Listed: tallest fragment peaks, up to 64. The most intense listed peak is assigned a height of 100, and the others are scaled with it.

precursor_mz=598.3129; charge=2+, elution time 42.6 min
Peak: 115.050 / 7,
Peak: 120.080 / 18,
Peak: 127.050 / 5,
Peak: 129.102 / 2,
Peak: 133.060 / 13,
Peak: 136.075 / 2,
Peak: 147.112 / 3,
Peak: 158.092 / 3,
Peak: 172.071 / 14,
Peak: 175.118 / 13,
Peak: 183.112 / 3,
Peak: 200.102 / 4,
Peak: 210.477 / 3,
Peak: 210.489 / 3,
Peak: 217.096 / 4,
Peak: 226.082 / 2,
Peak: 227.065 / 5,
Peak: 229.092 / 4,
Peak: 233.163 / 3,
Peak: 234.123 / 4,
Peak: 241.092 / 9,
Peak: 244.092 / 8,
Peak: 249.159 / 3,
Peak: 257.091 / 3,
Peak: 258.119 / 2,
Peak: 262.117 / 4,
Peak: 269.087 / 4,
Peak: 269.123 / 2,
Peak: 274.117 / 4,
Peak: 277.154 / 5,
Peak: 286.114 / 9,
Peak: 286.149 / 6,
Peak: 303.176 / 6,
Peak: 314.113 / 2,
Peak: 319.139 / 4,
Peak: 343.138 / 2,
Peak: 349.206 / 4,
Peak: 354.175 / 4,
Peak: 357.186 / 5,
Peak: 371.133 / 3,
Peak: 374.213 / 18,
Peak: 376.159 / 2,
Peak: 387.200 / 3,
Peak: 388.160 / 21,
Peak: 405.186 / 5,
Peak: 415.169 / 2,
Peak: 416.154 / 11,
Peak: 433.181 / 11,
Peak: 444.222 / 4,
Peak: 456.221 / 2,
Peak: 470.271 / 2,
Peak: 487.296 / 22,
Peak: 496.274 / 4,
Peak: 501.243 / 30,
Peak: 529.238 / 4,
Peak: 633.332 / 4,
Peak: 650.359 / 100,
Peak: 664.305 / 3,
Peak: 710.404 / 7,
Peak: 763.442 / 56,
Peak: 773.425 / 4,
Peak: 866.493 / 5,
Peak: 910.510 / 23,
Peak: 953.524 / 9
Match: GGGNFIYLAQR, near certain, 99%
Modifications: none
Precursor mass error: -2.8 ppm
Matched intensity: 68%
Backbone bonds with an ion: 9 of 10
Source protein: Uncharacterized protein LOC116296661 (LOC116296661, A0A6P8I7A6)
Location: 40-50
Measured neutral mass: 1194.611 Da
Order not fixed by the main ion series: none
Interpreted peaks:
Peak: 115.050 / 7 [b2],
Peak: 120.080 / 18 [immonium F],
Peak: 127.050 / 5 [unknown],
Peak: 129.102 / 2 [unknown],
Peak: 133.060 / 13 [unknown],
Peak: 136.075 / 2 [immonium Y],
Peak: 147.112 / 3 [unknown],
Peak: 158.092 / 3 [y1-NH3],
Peak: 172.071 / 14 [b3],
Peak: 175.118 / 13 [y1],
Peak: 183.112 / 3 [unknown],
Peak: 200.102 / 4 [internal-AQ],
Peak: 210.477 / 3 [unknown],
Peak: 210.489 / 3 [unknown],
Peak: 217.096 / 4 [unknown],
Peak: 226.082 / 2 [unknown],
Peak: 227.065 / 5 [unknown],
Peak: 229.092 / 4 [internal-GGN],
Peak: 233.163 / 3 [unknown],
Peak: 234.123 / 4 [internal-NF-CO],
Peak: 241.092 / 9 [unknown],
Peak: 244.092 / 8 [unknown],
Peak: 249.159 / 3 [internal-IY-CO],
Peak: 257.091 / 3 [unknown],
Peak: 258.119 / 2 [a4],
Peak: 262.117 / 4 [internal-NF],
Peak: 269.087 / 4 [b4-NH3],
Peak: 269.123 / 2 [unknown],
Peak: 274.117 / 4 [unknown],
Peak: 277.154 / 5 [internal-IY],
Peak: 286.114 / 9 [b4],
Peak: 286.149 / 6 [y2-NH3],
Peak: 303.176 / 6 [y2],
Peak: 314.113 / 2 [unknown],
Peak: 319.139 / 4 [internal-GNF],
Peak: 343.138 / 2 [unknown],
Peak: 349.206 / 4 [unknown],
Peak: 354.175 / 4 [unknown],
Peak: 357.186 / 5 [y3-NH3],
Peak: 371.133 / 3 [unknown],
Peak: 374.213 / 18 [y3],
Peak: 376.159 / 2 [internal-GGNF],
Peak: 387.200 / 3 [unknown],
Peak: 388.160 / 21 [unknown],
Peak: 405.186 / 5 [a5],
Peak: 415.169 / 2 [b5-H2O],
Peak: 416.154 / 11 [b5-NH3],
Peak: 433.181 / 11 [b5],
Peak: 444.222 / 4 [unknown],
Peak: 456.221 / 2 [unknown],
Peak: 470.271 / 2 [y4-NH3],
Peak: 487.296 / 22 [y4],
Peak: 496.274 / 4 [unknown],
Peak: 501.243 / 30 [unknown],
Peak: 529.238 / 4 [b6-NH3],
Peak: 633.332 / 4 [y5-NH3],
Peak: 650.359 / 100 [y5],
Peak: 664.305 / 3 [unknown],
Peak: 710.404 / 7 [unknown],
Peak: 763.442 / 56 [y6],
Peak: 773.425 / 4 [unknown],
Peak: 866.493 / 5 [unknown],
Peak: 910.510 / 23 [y7],
Peak: 953.524 / 9 [unknown]
Looks chimeric with: DQSGVTLFTTK (2+, m/z 598.81): y1 147.112, b2 244.092, y3 349.206, y4 496.274, y6 710.404, y8 866.493, y9 953.524

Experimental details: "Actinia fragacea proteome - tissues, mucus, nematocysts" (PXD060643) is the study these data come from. Organism: Actinia fragacea. The proteins were cleaved with trypsin. Data were collected with HCD fragmentation on Q Exactive HF.